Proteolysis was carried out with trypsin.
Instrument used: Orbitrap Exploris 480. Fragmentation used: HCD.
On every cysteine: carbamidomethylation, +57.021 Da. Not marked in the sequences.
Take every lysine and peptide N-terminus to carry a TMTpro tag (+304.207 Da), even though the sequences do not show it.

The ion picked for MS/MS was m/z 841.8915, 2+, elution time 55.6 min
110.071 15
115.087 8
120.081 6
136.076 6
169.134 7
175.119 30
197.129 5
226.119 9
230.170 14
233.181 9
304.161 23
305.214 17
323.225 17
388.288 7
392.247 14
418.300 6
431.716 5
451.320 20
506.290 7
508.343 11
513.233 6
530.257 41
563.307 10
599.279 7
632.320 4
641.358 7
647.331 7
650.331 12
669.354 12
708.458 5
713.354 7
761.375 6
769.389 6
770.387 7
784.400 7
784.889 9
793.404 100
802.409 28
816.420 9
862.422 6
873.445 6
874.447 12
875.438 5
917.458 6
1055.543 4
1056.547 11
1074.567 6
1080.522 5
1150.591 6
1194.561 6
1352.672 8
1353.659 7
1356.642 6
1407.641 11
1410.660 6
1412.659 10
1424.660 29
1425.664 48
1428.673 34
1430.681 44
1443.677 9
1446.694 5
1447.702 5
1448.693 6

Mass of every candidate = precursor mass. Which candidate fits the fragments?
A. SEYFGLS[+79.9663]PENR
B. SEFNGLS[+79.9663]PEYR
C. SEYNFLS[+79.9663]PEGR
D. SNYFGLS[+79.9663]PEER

D = SNYFGLS[+79.9663]PEER.

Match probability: 0.99
Annotated peaks:
m/z 120.081: imm(F)
m/z 136.076: imm(Y)
m/z 175.119: y1
m/z 304.161: y2
m/z 305.214: intact tag
m/z 392.247: b1
m/z 506.290: b2
m/z 513.233: y4-17
m/z 530.257: y4
m/z 599.279: y5-98
m/z 641.358: a3
m/z 669.354: b3
m/z 769.389: y7-98
m/z 816.420: b4
m/z 873.445: b5
m/z 1055.543: b7-98